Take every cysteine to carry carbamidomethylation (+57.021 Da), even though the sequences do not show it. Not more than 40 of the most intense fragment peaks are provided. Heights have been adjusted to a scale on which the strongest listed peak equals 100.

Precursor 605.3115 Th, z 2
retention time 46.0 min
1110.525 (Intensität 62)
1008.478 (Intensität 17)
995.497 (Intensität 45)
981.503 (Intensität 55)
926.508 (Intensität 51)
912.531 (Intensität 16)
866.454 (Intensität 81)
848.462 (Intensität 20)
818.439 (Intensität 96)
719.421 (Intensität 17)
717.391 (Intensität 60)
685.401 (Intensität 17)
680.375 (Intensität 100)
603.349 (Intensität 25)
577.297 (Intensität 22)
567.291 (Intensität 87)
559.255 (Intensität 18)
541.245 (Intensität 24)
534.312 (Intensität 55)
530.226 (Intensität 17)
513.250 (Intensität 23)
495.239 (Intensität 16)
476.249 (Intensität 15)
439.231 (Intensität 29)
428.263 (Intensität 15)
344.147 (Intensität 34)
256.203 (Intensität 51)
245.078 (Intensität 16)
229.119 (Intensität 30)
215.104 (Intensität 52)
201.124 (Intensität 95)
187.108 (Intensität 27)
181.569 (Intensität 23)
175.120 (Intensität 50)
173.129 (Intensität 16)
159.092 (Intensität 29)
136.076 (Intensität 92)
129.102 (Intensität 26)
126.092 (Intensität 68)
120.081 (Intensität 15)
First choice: DLYTNSVELR
Match confidence: 99%
PTMs: none | Formula: C52H84N14O19 | Monoisotopic mass: 1208.6037 Da | Share of listed intensity explained: 31% | Protein match: Nucleoporin POM152 (POM152, P39685) | Position in protein: 294-303 | Taxon: Saccharomyces cerevisiae | Neutral mass: 1208.608 Da
Annotated peaks:
818.44	y7
201.12	a2
136.08	imm(Y)
717.39	y6
981.50	y8
175.12	y1
229.12	b2
603.35	y5

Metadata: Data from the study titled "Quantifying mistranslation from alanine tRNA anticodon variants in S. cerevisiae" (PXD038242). Source organism: Saccharomyces cerevisiae. Recorded for this sample: material: cells; medium: medium lacking leucine and uracil. Protease: trypsin. Precursors were fragmented using HCD; instrument: Orbitrap Eclipse.